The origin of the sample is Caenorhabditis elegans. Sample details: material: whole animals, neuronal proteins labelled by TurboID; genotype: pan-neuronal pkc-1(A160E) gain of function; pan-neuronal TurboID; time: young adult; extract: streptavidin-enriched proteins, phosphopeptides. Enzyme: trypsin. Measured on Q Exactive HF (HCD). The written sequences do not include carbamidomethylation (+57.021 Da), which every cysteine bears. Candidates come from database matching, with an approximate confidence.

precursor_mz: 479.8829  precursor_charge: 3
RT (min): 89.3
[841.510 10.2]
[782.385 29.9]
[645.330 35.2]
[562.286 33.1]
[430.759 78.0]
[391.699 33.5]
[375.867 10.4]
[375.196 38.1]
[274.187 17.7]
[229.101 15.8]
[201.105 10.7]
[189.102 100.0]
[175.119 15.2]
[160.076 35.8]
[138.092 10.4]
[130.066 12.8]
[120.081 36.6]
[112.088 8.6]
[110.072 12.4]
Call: S[+79.9663]FPMIHGGQEVR [high]
Modified residues: phosphorylation on S1
Chemical formula: C59H93N18O20PS
Error: -0.2 ppm
Share of listed intensity explained: 48%
Backbone bonds with an ion: 5 of 11
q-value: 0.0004
Taxon: Caenorhabditis elegans
Neutral mass: 1436.627 Da
Peak annotations:
y10^3	375.20
immonium F	120.08
y6	645.33
y7^2	391.70
y10^2	562.29
y7	782.39
y2	274.19
y1	175.12
immonium H	110.07
immonium R-17	112.09